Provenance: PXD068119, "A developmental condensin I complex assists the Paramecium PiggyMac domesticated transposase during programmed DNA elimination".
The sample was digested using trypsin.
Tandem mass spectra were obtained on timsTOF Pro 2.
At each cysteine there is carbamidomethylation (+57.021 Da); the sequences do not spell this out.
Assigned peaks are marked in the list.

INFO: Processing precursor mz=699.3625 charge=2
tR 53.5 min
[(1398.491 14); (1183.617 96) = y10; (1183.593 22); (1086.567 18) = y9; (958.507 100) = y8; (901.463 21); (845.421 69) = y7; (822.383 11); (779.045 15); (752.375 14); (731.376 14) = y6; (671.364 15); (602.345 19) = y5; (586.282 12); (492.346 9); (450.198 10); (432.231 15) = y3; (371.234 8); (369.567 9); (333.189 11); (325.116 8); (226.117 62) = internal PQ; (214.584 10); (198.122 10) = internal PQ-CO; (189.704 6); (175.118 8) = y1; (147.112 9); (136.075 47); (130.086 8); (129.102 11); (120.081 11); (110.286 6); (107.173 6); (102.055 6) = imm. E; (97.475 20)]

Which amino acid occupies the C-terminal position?
It is arginine (R).

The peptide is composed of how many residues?
It contains 12 residues.

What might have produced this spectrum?
VDPQLNEAVWAR (prob. 0.99)

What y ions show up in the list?
y1, y3, y5, y6, y7, y8, y9 and y10.

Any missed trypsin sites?
None present.

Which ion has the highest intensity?
m/z 958.507 is identified as y8, representing the last 8 residues (LNEAVWAR), charge 1+.